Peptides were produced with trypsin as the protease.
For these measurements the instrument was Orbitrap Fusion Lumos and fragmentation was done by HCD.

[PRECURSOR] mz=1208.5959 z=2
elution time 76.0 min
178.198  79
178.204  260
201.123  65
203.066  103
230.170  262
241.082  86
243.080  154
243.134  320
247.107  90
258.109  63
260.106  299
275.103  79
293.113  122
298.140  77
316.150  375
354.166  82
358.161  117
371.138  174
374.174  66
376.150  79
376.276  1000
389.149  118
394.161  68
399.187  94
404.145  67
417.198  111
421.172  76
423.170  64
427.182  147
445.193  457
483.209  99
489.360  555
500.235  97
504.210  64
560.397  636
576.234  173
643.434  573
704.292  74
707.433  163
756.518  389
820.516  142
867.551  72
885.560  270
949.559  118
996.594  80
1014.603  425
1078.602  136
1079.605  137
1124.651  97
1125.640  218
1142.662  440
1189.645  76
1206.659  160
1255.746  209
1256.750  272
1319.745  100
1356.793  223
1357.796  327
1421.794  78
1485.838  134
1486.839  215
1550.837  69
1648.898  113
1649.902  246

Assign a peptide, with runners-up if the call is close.
SDLEMQYETLQEELM[Oxidation]ALK[TMT6plex] 99%

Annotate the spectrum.
203.066 -> b_2, 230.170 -> cleaved tag, 298.140 -> b_3-18, 316.150 -> b_3, 358.161 -> int. DLE, 371.138 -> int. EMQ-18, 374.174 -> int. LEM, 376.150 -> int. YET-18, 376.276 -> y_1, 389.149 -> int. EMQ, 394.161 -> int. YET, 417.198 -> a_4, 421.172 -> int. QYE, 423.170 -> int. MQY, 427.182 -> b_4-18, 445.193 -> b_4, 489.360 -> y_2, 500.235 -> int. LQEE, 560.397 -> y_3, 576.234 -> b_5, 643.434 -> y_4-64, 704.292 -> b_6, 707.433 -> y_4, 756.518 -> y_5-64, 820.516 -> y_5, 885.560 -> y_6-64, 949.559 -> y_6, 1014.603 -> y_7-64, 1078.602 -> y_7, 1079.605 -> y_7 iso1, 1142.662 -> y_8-64, 1206.659 -> y_8, 1255.746 -> y_9-64, 1256.750 -> y_9-64 iso1, 1319.745 -> y_9, 1356.793 -> y_10-64, 1357.796 -> y_10-64 iso1, 1485.838 -> y_11-64, 1486.839 -> y_11-64 iso1, 1648.898 -> y_12-64

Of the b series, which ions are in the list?
b2, b3, b4, b5 and b6.

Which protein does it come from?
Keratin, type I cytoskeletal 9 (KRT9, P35527, Homo sapiens), residues 272 to 289.

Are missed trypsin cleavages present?
No missed sites.